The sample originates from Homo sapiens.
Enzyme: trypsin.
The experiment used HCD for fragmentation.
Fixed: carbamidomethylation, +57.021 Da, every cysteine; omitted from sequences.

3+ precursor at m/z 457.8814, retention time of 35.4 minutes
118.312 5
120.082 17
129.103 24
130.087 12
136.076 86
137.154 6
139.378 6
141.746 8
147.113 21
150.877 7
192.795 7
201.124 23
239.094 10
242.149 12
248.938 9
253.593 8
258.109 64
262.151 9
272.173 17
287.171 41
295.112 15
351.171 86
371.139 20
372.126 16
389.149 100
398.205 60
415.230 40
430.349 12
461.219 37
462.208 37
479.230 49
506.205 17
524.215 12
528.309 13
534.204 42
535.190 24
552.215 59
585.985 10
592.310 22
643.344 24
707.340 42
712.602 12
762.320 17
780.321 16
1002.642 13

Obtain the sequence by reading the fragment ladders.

The precursor is at m/z 457.8814, its charge is 3+, and its neutral mass is 1370.622 Da.

y ions in order from the C-terminus, measured from water plus a proton (19.018):
y1 147.113: +128.095 = K
y3 351.171: +204.058 = maybe G + M(+15.99); order not shown
y4 479.230: +128.059 = Q
y5 592.310: +113.080 = L/I
y6 707.340: +115.030 = D
What remains between the final y ion and the whole peptide (MH+)? 664.29 = a stretch of undetermined residues

Start at 1.007 (a proton) and follow the b series from the N-terminus:
b2 258.109: +257.102 = maybe A + W, or C(+57.02) + P, or E + Q; order not shown
b3 389.149: +131.040 = M
b4 552.215: +163.066 = Y
b6 780.321: +228.106 = maybe D + L/I, or E + V, or M + P; order not shown

The complement of y 707.340 lies 113.08 from b 552.215: L/I

The steps fix <gap 257.102>MYLDLQ<gap 204.058>K, where a mass stands for residues that they leave open. Each L may be isoleucine.

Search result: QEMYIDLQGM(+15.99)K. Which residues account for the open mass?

257.102 Da is QE, whose residues add up to 257.101.
204.058 Da is GM(+15.99), whose residues add up to 204.057.
Peptide mass: 1370.621 Da (calculated).

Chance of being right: 0.99
Peak identities: y1-H2O at 129.10, y1-NH3 at 130.09, Imm-Y at 136.08, y1 at 147.11, internal LQ at 242.15, b2 at 258.11, y3-CH4SO at 287.17, internal MY at 295.11, y3 at 351.17, b3-H2O at 371.14, b3-NH3 at 372.13, b3 at 389.15, y4-CH4SO at 415.23, y4-H2O at 461.22, y4-NH3 at 462.21, y4 at 479.23, a4 at 524.22, b4-H2O at 534.20, b4-NH3 at 535.19, b4 at 552.22, y5 at 592.31, y6-CH4SO at 643.34, y6 at 707.34, b6-H2O at 762.32, b6 at 780.32